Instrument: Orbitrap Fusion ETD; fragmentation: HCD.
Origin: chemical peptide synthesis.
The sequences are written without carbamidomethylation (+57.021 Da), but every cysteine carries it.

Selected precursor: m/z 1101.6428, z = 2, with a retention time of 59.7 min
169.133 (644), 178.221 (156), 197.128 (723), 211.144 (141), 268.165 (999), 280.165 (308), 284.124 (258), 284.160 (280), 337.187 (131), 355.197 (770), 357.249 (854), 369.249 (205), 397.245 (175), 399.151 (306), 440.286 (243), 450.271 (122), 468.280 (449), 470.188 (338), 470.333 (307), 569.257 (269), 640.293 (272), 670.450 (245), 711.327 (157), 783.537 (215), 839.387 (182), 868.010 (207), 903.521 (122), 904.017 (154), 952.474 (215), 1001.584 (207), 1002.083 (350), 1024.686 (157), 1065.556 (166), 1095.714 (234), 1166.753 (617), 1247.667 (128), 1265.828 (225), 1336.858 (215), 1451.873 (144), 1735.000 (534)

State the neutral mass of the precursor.
A neutral mass of 2201.271 Da follows from (m/z − 1.00728) × 2.

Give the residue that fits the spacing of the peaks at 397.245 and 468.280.
Gap 71.035: alanine (A), residue mass 71.037.

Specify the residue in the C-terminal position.
K, lysine.

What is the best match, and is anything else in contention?
ISPVAPDADAVAAQILSLLPLK
Posterior probability: 0.99
Alternatives: none

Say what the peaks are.
internal-PV-CO 169.133 | internal-PV 197.128 | internal-LP 211.144 | internal-PVA 268.165 | b3-H2O 280.165 | internal-APD 284.124 | internal-SPV 284.160 | internal-SPVA 355.197 | y3 357.249 | a4 369.249 | b4 397.245 | internal-PDAD 399.151 | a5 440.286 | b5-H2O 450.271 | b5 468.280 | internal-PDADA 470.188 | y4 470.333 | internal-PDADAV 569.257 | y6 670.450 | y7 783.537 | y17^2 868.010 | y18^2 903.521 | y18^2 13C 904.017 | y20^2 1001.584 | y20^2 13C 1002.083 | y9 1024.686 | y10 1095.714 | y11 1166.753 | y12 1265.828 | y13 1336.858 | y14 1451.873 | y17 1735.000

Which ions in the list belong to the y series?
y3, y4, y6, y7, y9, y10, y11, y12, y13, y14, y17, y18 and y20.

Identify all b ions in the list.
b4 and b5.